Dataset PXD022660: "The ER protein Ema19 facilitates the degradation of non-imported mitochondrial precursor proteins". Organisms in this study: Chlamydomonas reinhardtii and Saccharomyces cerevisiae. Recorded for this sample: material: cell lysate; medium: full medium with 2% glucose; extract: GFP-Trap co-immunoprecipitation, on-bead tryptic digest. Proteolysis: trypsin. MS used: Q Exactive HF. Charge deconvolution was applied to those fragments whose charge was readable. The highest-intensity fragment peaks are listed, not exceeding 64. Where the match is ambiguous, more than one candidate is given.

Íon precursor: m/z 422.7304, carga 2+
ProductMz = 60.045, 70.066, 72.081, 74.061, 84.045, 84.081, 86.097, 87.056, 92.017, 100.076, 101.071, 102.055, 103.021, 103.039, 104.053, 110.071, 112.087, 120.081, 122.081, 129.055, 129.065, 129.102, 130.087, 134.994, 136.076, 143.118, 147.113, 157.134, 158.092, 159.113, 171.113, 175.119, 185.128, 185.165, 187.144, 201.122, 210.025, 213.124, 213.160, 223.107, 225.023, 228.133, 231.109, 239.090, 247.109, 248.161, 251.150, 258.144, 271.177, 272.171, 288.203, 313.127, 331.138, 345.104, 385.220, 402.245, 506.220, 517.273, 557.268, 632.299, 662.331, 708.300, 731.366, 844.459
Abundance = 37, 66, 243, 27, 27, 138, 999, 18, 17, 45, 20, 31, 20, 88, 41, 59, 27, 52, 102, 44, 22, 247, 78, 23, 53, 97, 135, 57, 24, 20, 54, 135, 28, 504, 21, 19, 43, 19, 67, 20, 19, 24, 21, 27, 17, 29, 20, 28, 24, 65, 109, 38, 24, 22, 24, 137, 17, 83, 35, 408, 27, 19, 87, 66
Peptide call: LVDDNLR - 99%
PTMs: none | Theoretical neutral mass: 843.4450 Da | Mass error: +1.4 ppm | Explained intensity: 57% | Cleavages seen: 6 of 6 | Source protein: mRNA transport regulator MTR10 (MTR10, Q99189) | Protein's organism: Saccharomyces cerevisiae | Measured neutral mass: 843.446 Da | Residues whose order the peaks leave open: none
Interpreted peaks:
ion	m/z
immonium L/I	86.097
a2	185.165
y5	632.299
immonium V	72.081
y3	402.245
y1	175.119
y2	288.203
y6	731.366
y4	517.273
b2	213.160
immonium R-NH3	112.087
y1-NH3	158.092
y2-NH3	271.177
y3-NH3	385.220
internal NL	228.133
internal DDN	345.104
immonium N	87.056